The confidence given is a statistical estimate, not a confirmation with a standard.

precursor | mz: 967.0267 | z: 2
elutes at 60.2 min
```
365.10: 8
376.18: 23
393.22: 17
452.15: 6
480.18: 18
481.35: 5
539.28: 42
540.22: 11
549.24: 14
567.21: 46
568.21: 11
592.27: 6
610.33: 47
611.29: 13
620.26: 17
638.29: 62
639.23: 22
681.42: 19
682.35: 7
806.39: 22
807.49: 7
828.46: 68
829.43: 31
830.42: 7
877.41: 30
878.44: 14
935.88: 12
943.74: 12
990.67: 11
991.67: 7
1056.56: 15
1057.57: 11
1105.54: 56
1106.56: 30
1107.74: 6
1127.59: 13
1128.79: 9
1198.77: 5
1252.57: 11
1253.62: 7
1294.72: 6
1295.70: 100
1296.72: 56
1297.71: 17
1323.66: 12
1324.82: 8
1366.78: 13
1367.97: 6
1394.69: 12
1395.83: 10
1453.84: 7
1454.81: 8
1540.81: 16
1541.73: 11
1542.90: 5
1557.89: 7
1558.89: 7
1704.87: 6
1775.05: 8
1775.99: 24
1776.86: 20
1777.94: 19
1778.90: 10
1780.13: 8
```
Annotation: 365.10 a1, 376.18 y1, 393.22 b1, 452.15 a2, 480.18 b2, 481.35 b2 13C, 539.28 y2 or a3, 549.24 b3-H2O, 567.21 b3, 568.21 b3 13C, 592.27 y3-H2O, 610.33 y3, 611.29 y3 13C, 620.26 b4-H2O, 638.29 b4, 639.23 b4 13C, 681.42 y4, 682.35 y4 13C, 806.39 b6, 807.49 b6 13C, 828.46 y5, 829.43 y5 13C, 877.41 b7, 878.44 b7 13C, 1056.56 y7, 1057.57 y7 13C, 1105.54 b9, 1106.56 b9 13C, 1127.59 y8, 1128.79 y8 13C, 1198.77 y9, 1252.57 b10, 1253.62 b10 13C, 1295.70 y10, 1296.72 y10 13C, 1323.66 b11, 1324.82 b11 13C, 1366.78 y11, 1367.97 y11 13C, 1394.69 b12, 1395.83 b12 13C, 1453.84 y12, 1540.81 y13, 1541.73 y13 13C, 1557.89 b13, 1558.89 b13 13C
Top candidate: (tmt)-YSSAPAAIDFAAYK(tmt) [0.99]
Mods: a TMT 6/10/11-plex tag on the N-terminus and a TMT 6/10/11-plex tag on K14; Chemical formula: C85[13C]8H139N17[15N]2O25; Calculated monoisotopic mass: 1932.0399 Da; Backbone bonds with an ion: 12 of 13; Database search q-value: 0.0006; Precursor neutral mass: 1932.039 Da; Residues whose order the peaks leave open: I8-D9

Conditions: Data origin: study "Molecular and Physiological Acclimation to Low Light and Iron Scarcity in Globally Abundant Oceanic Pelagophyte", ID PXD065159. The sample was obtained from Pelagomonas calceolata. The sample was digested using trypsin. Setup: LTQ Orbitrap Velos, CID. Fragment m/z values are accurate only to about 0.5.